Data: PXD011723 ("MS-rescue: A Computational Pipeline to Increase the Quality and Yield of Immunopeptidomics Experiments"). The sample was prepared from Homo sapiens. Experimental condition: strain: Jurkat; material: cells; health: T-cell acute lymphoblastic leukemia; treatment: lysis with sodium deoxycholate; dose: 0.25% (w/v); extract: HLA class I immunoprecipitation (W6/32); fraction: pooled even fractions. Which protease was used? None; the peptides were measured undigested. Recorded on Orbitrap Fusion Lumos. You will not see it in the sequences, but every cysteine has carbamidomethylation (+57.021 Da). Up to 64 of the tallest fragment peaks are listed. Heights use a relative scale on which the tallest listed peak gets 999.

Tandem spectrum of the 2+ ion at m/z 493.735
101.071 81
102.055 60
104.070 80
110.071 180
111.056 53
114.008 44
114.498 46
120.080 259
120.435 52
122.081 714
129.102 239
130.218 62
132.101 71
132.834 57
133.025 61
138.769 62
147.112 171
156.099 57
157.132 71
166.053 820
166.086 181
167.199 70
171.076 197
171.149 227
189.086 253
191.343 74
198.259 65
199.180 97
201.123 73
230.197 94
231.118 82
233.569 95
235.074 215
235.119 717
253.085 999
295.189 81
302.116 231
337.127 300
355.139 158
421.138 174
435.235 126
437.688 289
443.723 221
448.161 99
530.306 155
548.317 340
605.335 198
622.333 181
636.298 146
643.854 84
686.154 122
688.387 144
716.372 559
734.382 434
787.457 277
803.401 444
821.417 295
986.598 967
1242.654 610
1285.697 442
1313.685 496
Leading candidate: HPTVIGESM[Oxidation]
ID confidence: very high, 99%
Modifications: oxidation on M9
Calculated monoisotopic mass: 985.4539 Da
Intensity explained: 42%
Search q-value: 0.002
Taxon: Homo sapiens
Fragment matches: 102.055: immonium E, 110.071: immonium H, 166.053: y1, 189.086: y2-CH4SO, 235.074: y2-H2O, 235.119: b2, 253.085: y2, 421.138: y4-H2O, 435.235: b4, 530.306: b5-H2O, 548.317: b5, 605.335: b6, 716.372: b7-H2O, 734.382: b7, 803.401: b8-H2O, 821.417: b8